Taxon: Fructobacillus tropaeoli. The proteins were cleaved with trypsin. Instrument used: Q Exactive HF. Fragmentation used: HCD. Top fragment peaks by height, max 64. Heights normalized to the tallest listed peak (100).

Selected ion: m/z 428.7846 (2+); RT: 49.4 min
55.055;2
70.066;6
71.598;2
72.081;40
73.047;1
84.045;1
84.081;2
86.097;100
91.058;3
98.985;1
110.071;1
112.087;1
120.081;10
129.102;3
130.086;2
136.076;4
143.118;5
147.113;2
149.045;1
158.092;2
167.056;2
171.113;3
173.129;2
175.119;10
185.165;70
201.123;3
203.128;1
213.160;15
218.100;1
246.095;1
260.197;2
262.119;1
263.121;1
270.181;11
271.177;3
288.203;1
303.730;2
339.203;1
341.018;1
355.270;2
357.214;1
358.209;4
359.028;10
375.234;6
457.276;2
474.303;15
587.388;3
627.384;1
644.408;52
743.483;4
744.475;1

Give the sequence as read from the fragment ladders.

Taking the precursor at m/z 428.7846 with its charge of 2+, we get a neutral mass of 855.555 Da.

y series, read from the C-terminus, starting from water plus a proton (19.018):
y1 175.119: +156.101 = R
y2 288.203: +113.084 = L/I
y3 375.234: +87.031 = S
y4 474.303: +99.069 = V
y5 587.388: +113.085 = L/I
y6 644.408: +57.020 = G
y7 743.483: +99.075 = V
Beyond the last y ion, up to the whole peptide (MH+): 113.08 = L/I

b ladder, read from the N-terminal end, beginning with a proton (1.007):
b2 213.160: +212.153 = a gap that may be L/I + V (this step gives no order)
b3 270.181: +57.021 = G

The peptide that matches is LVGIVSLR, with a calculated mass of 855.554 Da. Telling L from I takes more than these masses.

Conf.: 0.99
Fragment ions: imm. V = 72.081; imm. L/I = 86.097; imm. R-NH3 = 112.087; GI-CO internal = 143.118; y1-NH3 = 158.092; GI internal = 171.113; SL-CO internal = 173.129; y1 = 175.119; a2 = 185.165; SL internal = 201.123; b2 = 213.160; b3 = 270.181; y2-NH3 = 271.177; y2 = 288.203; GIVS internal = 357.214; y3-NH3 = 358.209; y3 = 375.234; y4-NH3 = 457.276; y4 = 474.303; y5 = 587.388; y6-NH3 = 627.384; y6 = 644.408; y7 = 743.483